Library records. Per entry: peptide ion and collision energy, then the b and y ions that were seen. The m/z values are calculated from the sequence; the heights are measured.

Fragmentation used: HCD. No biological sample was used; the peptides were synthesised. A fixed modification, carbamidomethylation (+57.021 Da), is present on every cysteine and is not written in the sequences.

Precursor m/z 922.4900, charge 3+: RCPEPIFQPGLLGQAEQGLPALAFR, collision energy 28
175.119 9 y_1
317.139 5 b_2
322.187 11 y_2
337.703 3 y_6++
377.189 3 b_6++
393.224 18 y_3
450.723 8 b_7++
486.785 3 y_9++
506.309 5 y_4
514.753 13 b_8++
543.234 18 b_4
563.279 2 b_9++
577.346 3 y_5
591.790 14 b_10++
648.332 16 b_11++
674.398 100 y_6
704.874 8 b_12++
733.385 7 b_13++
735.907 3 y_14++
753.371 23 b_6
787.482 10 y_7
797.414 11 b_14++
832.932 18 b_15++
844.504 49 y_8
869.486 34 y_17++
897.454 10 b_16++
900.440 24 b_7
933.515 3 y_18++
961.483 6 b_17++
972.562 29 y_9
989.994 10 b_18++
1028.498 88 b_8
1046.536 8 b_19++
1101.605 35 y_10
1112.118 4 y_21++
1172.642 23 y_11
1182.572 11 b_10
1295.656 17 b_11
1300.701 7 y_12
1357.722 34 y_13
1408.741 12 b_12
1465.762 6 b_13
1470.806 9 y_14
1593.821 4 b_14
1737.965 7 y_17

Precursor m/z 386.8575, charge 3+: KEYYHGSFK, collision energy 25
147.113 31 y_1
258.145 5 b_2
288.150 24 y_5++
294.181 15 y_2
361.169 13 b_5++
369.682 17 y_6++
389.680 7 b_6++
421.208 6 b_3
433.196 17 b_7++
438.235 85 y_4
451.214 34 y_7++
506.730 100 b_8++
515.735 76 y_8++
575.294 28 y_5
584.271 13 b_4
721.330 2 b_5
738.357 16 y_6
865.384 2 b_7
901.420 2 y_7

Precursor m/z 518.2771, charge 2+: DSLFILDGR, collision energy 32
175.119 4 y_1
203.066 19 b_2
230.629 1 y_4++
232.140 65 y_2
287.171 1 y_5++
316.150 33 b_3
347.167 20 y_3
360.706 2 y_6++
460.251 65 y_4
463.219 12 b_4
573.336 96 y_5
576.303 1 b_5
689.387 1 b_6
720.404 100 y_6
833.488 11 y_7
920.520 1 y_8

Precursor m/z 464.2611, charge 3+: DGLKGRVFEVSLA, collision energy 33
173.056 6 b_2
203.139 26 y_2
286.140 11 b_3
290.171 1 y_3
314.182 4 b_6++
363.716 3 b_7++
437.251 12 b_8++
501.772 100 b_9++
551.306 57 b_10++
594.822 65 b_11++
627.357 3 b_6
638.375 1 y_12++
651.364 3 b_12++
726.426 2 b_7
873.494 3 b_8
1002.537 13 b_9
1101.605 3 b_10
1188.637 5 b_11

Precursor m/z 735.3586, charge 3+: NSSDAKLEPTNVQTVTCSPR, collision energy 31
175.119 5 y_1
202.082 32 b_2
260.121 1 y_4++
272.172 12 y_2
289.114 3 b_3
310.645 4 y_5++
359.204 15 y_3
404.141 6 b_4
410.703 2 y_7++
423.204 1 b_8++
471.730 1 b_9++
474.732 4 y_8++
475.178 6 b_5
519.234 23 y_4
522.254 6 b_10++
524.266 2 y_9++
579.275 15 b_11++
603.273 6 b_6
620.282 86 y_5
628.810 16 b_12++
680.338 7 y_12++
692.839 2 b_13++
716.357 10 b_7
719.350 51 y_6
743.363 5 b_14++
820.398 100 y_7
843.421 2 b_16++
845.400 42 b_8
865.449 1 y_15++
900.967 2 y_16++
942.453 1 b_9
948.457 74 y_8
958.481 5 y_17++
1001.997 7 y_18++
1043.500 11 b_10
1045.513 3 y_19++
1047.525 10 y_9
1157.543 18 b_11
1161.568 5 y_10
1256.612 8 b_12
1262.616 2 y_11
1359.669 5 y_12
1384.670 1 b_13
1488.711 1 y_13

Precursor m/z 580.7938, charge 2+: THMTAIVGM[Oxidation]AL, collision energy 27
132.102 27 y_1
203.139 56 y_2
239.114 19 b_2
350.174 12 y_3
370.154 13 b_3
377.699 7 b_7++
406.210 71 b_8++
407.196 22 y_4
471.202 6 b_4
479.728 76 b_9++
506.264 26 y_5
515.246 11 b_10++
542.239 38 b_5
655.323 89 b_6
754.392 76 b_7
811.413 100 b_8
958.448 66 b_9
1029.486 32 b_10

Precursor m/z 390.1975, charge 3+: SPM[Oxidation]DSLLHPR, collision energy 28
136.589 1 y_2++
175.119 16 y_1
185.092 12 b_2
205.119 21 y_3++
261.661 8 y_4++
272.172 100 y_2
318.203 4 y_5++
332.127 1 b_3
361.719 14 y_6++
409.231 64 y_3
419.233 17 y_7++
447.154 9 b_4
449.210 1 b_8++
492.750 25 y_8++
497.737 1 b_9++
522.315 29 y_4
534.186 5 b_5
541.277 14 y_9++
635.399 8 y_5
647.271 4 b_6
722.431 8 y_6
760.355 1 b_7
837.458 7 y_7
984.493 1 y_8

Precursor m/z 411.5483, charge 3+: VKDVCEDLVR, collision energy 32
175.119 65 y_1
194.139 5 y_3++
228.171 11 b_2
274.187 66 y_2
343.198 38 b_3
387.271 98 y_3
396.189 7 y_6++
442.266 12 b_4
502.298 100 y_4
503.237 15 y_8++
567.285 22 y_9++
602.297 8 b_5
631.341 62 y_5
731.339 1 b_6
791.372 21 y_6
846.366 8 b_7
890.440 12 y_7
1005.467 18 y_8

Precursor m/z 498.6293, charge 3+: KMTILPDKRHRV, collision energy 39
118.086 8 y_1
260.143 5 b_2
274.187 2 y_2
348.225 100 y_5++
361.190 2 b_3
411.246 9 y_3
454.265 13 y_7++
474.274 4 b_4
510.807 11 y_8++
567.347 12 y_4
567.349 12 y_9++
587.359 3 b_5
617.873 46 y_10++
683.393 37 y_11++
688.901 2 b_11++
695.442 4 y_5
799.438 3 b_7
907.522 6 y_7

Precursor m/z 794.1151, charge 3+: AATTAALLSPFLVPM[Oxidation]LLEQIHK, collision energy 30
143.081 9 b_2
147.113 11 y_1
244.129 17 b_3
284.172 7 y_2
345.177 3 b_4
397.256 2 y_3
416.214 8 b_5
487.251 9 b_6
525.314 3 y_4
562.810 33 y_9++
600.335 8 b_7
654.357 3 y_5
767.441 3 y_6
790.947 20 y_13++
800.451 4 b_9
834.463 9 y_14++
880.525 7 y_7
1027.560 3 y_8
1044.572 3 b_11
1124.613 100 y_9
1223.682 14 y_10
1580.887 8 y_13

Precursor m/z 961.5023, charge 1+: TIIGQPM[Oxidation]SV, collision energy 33
205.118 1 y_2
215.139 15 b_2
328.223 4 b_3
352.154 10 y_3
449.206 100 y_4
513.303 1 b_5
577.265 1 y_5
610.356 1 b_6
634.286 1 y_6
747.371 1 y_7
757.391 1 b_7

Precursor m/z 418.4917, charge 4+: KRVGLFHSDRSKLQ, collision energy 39
143.105 2 b_2++
147.076 100 y_1
221.150 5 b_4++
260.160 17 y_2
277.692 6 b_5++
280.173 1 b_7+++
285.203 12 b_2
316.198 8 y_5++
324.174 19 y_8+++
351.227 2 b_6++
373.196 2 y_9+++
373.711 4 y_6++
384.272 3 b_3
388.255 4 y_3
399.560 5 b_10+++
417.227 38 y_7++
419.756 13 b_7++
428.570 10 b_11+++
441.293 24 b_4
471.269 10 b_12+++
475.287 4 y_4
485.757 57 y_8++
508.963 3 b_13+++
514.955 3 y_13+++
520.785 5 b_9++
554.377 33 b_5
559.291 7 y_9++
598.836 2 b_10++
631.389 8 y_5
642.352 20 b_11++
701.446 19 b_6
706.399 16 b_12++
746.416 10 y_6
833.448 44 y_7
970.506 3 y_8
1040.564 2 b_9

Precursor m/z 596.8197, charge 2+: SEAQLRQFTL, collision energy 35
132.102 16 y_1
217.082 100 b_2
233.150 34 y_2
288.119 17 b_3
343.185 2 b_6++
380.218 1 y_3
407.214 3 b_7++
416.178 8 b_4
480.749 1 b_8++
508.277 2 y_4
529.262 3 b_5
531.272 1 b_9++
664.378 37 y_5
685.363 23 b_6
777.462 41 y_6
813.421 25 b_7
905.520 29 y_7
960.490 21 b_8
976.557 61 y_8
1061.537 4 b_9
1105.600 1 y_9

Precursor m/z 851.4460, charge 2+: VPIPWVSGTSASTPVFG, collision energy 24
197.128 38 b_2
223.108 47 y_2
310.213 11 b_3
419.229 100 y_4
1095.583 15 b_11
1283.663 55 b_13
1479.784 18 b_15